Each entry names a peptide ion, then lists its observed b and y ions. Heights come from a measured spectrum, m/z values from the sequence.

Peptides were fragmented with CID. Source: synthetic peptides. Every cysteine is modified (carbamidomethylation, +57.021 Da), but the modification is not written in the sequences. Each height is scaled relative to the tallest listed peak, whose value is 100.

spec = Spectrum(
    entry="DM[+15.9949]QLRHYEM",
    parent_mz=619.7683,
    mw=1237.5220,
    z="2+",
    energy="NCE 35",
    mzs=[263.070,279.101,290.115,368.166,391.128,399.190,442.164,480.721,488.737,504.212,545.243,562.255,579.223,660.313,735.324,797.372,848.408,960.436,976.467,1089.478,1123.502],
    intensities=[2,2,1,1,4,7,10,26,4,5,100,27,28,11,10,22,5,9,4,1,1],
    ann=["b2","y2","y4^2","y5^2","b3","b6^2","y3","b7^2","y7^2","b4","b8^2","y8^2","y4","b5","y5","b6","y6","b7","y7","b8","y8"]
)

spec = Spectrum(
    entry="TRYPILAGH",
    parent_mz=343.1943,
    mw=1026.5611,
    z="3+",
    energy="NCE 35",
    mzs=[142.571,156.077,199.113,211.113,213.098,255.655,258.156,259.640,284.135,304.182,316.182,372.724,385.713,397.219,408.242,421.219,436.753,463.764,510.303,518.272,607.356,631.356,744.440,770.420],
    intensities=[1,7,15,1,3,1,1,27,21,1,55,37,1,100,7,8,1,1,2,4,1,15,1,1],
    ann=["y3^2","y1","y4^2","b3^2","y2","y5^2","b2","b4^2","y3","y6^2","b5^2","b6^2","y7^2","y4","b7^2","b3","b8^2","y8^2","y5","b4","y6","b5","b6","y7"]
)

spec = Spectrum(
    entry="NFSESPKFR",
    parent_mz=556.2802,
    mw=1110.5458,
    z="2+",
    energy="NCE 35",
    mzs=[175.119,262.119,274.171,317.687,322.187,349.151,382.208,425.725,450.282,478.193,499.259,547.335,565.225,634.367,662.278,763.410,790.373,850.442,937.441,997.510],
    intensities=[4,19,1,3,5,5,1,44,1,2,29,100,1,33,1,29,1,83,4,1],
    ann=["y1","b2","y4^2","y5^2","y2","b3","y6^2","y7^2","y3","b4","y8^2","y4","b5","y5","b6","y6","b7","y7","b8","y8"]
)

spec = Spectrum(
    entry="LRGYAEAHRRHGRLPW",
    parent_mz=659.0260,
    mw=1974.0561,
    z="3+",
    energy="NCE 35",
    mzs=[205.097,270.192,286.171,302.150,327.214,381.201,383.211,415.234,449.730,461.262,490.277,527.781,539.312,561.314,571.335,605.831,607.842,628.357,643.360,674.361,690.357,702.871,743.400,761.394,765.415,780.922,824.932,853.443,898.453,921.517,931.493,1054.554],
    intensities=[1,7,1,9,1,1,3,4,3,15,3,14,11,6,10,16,8,31,100,2,55,7,8,5,24,7,7,71,4,9,1,2],
    ann=["y1","b2","y4^2","y2","b3","b7^2","y6^2","y3","b8^2","y7^2","b4","b9^2","y8^2","b5","y4","b10^2","y9^2","y5","y10^2","b11^2","b6","b12^2","y12^2","b7","y6","b13^2","y13^2","y14^2","b8","y7","y15^2","b9"]
)

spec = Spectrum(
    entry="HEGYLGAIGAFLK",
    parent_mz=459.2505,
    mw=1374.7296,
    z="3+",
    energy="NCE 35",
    mzs=[147.113,204.136,244.100,260.197,267.109,268.166,300.642,324.130,324.708,329.153,360.226,364.672,388.737,407.265,421.214,445.279,449.725,478.302,485.243,487.194,526.811,535.324,558.777,600.278,615.319,648.408,657.299,719.445,728.336,776.466,841.420,889.551,898.442,969.479,1116.547],
    intensities=[1,1,1,1,6,1,2,6,25,5,5,36,12,12,79,3,14,9,4,5,1,100,4,8,10,22,12,2,45,5,1,1,1,1,1],
    ann=["y1","y3^2","b4^2","y2","b2","y5^2","b5^2","b3","y6^2","b6^2","y7^2","b7^2","y8^2","y3","b8^2","y9^2","b9^2","y4","b10^2","b4","y10^2","y5","b11^2","b5","b12^2","y6","b6","y7","b7","y8","b8","y9","b9","b10","b11"]
)

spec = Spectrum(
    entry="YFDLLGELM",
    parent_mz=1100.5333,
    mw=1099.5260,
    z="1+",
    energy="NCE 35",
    mzs=[311.139,392.185,426.166,449.206,539.250,562.291,652.334,675.375,709.356,790.401,838.398,937.470,951.482],
    intensities=[1,1,3,1,3,4,12,5,5,3,42,1,100],
    ann=["b2","y3","b3","y4","b4","y5","b5","y6","b6","y7","b7","y8","b8"]
)

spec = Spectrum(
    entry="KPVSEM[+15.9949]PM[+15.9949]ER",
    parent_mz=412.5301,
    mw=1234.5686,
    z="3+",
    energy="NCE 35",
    mzs=[175.119,226.102,226.155,274.628,304.162,325.223,344.670,348.146,412.255,451.197,456.184,466.714,531.236,541.298,548.250,554.244,688.333,695.285],
    intensities=[3,10,10,55,9,32,42,8,2,2,8,7,4,15,100,17,21,2],
    ann=["y1","y3^2","b2","y4^2","y2","b3","b6^2","y5^2","b4","y3","y7^2","b8^2","b9^2","b5","y4","y9^2","b6","y5"]
)

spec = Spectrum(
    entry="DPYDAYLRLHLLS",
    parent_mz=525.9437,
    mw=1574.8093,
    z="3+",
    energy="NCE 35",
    mzs=[213.087,219.134,235.142,332.218,376.150,426.277,469.277,491.177,497.735,543.327,554.277,562.214,582.361,600.840,622.807,679.349,682.372,725.278,730.898,735.891,738.462,838.362,851.546,994.463,1014.609,1085.647,1107.547,1200.674,1244.606],
    intensities=[12,8,1,2,10,6,10,86,42,22,1,2,2,58,61,62,100,2,7,24,2,1,1,1,1,1,1,1,1],
    ann=["b2","y2","y4^2","y3","b3","y7^2","y4","b4","b8^2","y9^2","b9^2","b5","y5","y10^2","b10^2","b11^2","y11^2","b6","y12^2","b12^2","y6","b7","y7","b8","y8","y9","b9","y10","b10"]
)

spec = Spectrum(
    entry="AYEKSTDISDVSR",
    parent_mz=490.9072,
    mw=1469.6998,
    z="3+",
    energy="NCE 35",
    mzs=[175.119,181.113,235.108,238.627,262.151,282.143,290.142,338.685,361.219,364.150,396.198,398.180,454.722,476.246,498.238,554.286,555.751,563.278,579.277,605.285,618.807,648.801,676.362,680.325,700.339,791.389,795.352,892.437,908.436,979.469,995.468,1110.495],
    intensities=[7,1,15,1,17,21,2,17,31,5,100,14,41,65,8,11,14,91,4,15,78,8,5,12,6,7,47,1,19,1,2,1],
    ann=["y1","y3^2","b2","y4^2","y2","y5^2","b5^2","y6^2","y3","b3","y7^2","b7^2","b8^2","y4","b9^2","y10^2","b10^2","y5","b5","b11^2","y11^2","b12^2","y6","b6","y12^2","y7","b7","y8","b8","y9","b9","b10"]
)

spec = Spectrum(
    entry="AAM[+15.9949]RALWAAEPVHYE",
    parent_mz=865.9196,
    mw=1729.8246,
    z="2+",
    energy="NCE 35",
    mzs=[290.117,311.124,422.695,444.231,446.218,448.183,458.214,517.255,544.271,547.251,551.254,592.798,630.339,642.332,644.304,710.861,721.365,773.346,792.393,794.882,816.419,830.401,844.384,887.456,915.421,958.493,1087.535,1101.500,1184.588,1214.584,1283.656,1285.621,1420.715,1441.722,1583.779],
    intensities=[1,4,1,1,2,36,1,2,2,3,1,3,10,4,68,100,2,12,76,5,22,2,20,15,19,25,99,13,2,3,65,5,3,1,1],
    ann=["b3","y2","y7^2","b8^2","b4","y3","y8^2","b5","b10^2","y4","y9^2","b11^2","b6","b12^2","y5","b13^2","y12^2","y6","b14^2","y13^2","b7","y14^2","y7","b8","y8","b9","b10","y9","b11","y10","b12","y11","b13","y12","b14"]
)

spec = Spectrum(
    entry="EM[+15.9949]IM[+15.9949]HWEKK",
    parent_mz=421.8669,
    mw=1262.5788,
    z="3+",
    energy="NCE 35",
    mzs=[138.108,147.113,275.208,277.085,295.668,337.635,364.198,390.169,404.250,430.675,437.716,494.258,495.196,537.205,559.244,567.775,590.330,674.264,727.389,860.343,874.424,989.386],
    intensities=[3,5,25,3,7,4,24,7,15,1,57,100,31,2,26,9,4,1,1,1,1,1],
    ann=["y2^2","y1","y2","b2","y4^2","b5^2","y5^2","b3","y3","b6^2","y6^2","y7^2","b7^2","b4","b8^2","y8^2","y4","b5","y5","b6","y6","b7"]
)

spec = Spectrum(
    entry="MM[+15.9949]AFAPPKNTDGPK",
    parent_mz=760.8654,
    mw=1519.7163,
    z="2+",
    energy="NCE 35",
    mzs=[244.166,279.083,301.187,350.120,380.203,416.214,445.717,477.256,497.189,512.775,517.262,553.262,568.226,586.309,610.776,621.828,631.305,639.286,665.279,687.813,695.345,856.452,890.426,953.505,1004.469,1024.542,1105.517,1171.611,1220.544,1242.648,1277.565,1374.618],
    intensities=[1,8,15,15,1,2,1,5,7,2,2,2,12,4,2,8,4,1,1,3,2,6,1,100,1,23,1,14,16,4,1,1],
    ann=["y2","b2","y3","b3","y7^2","y4","b8^2","y9^2","b4","y10^2","y5","b10^2","b5","y11^2","b11^2","y12^2","y6","b12^2","b6","b13^2","y13^2","y8","b8","y9","b9","y10","b10","y11","b11","y12","b12","b13"]
)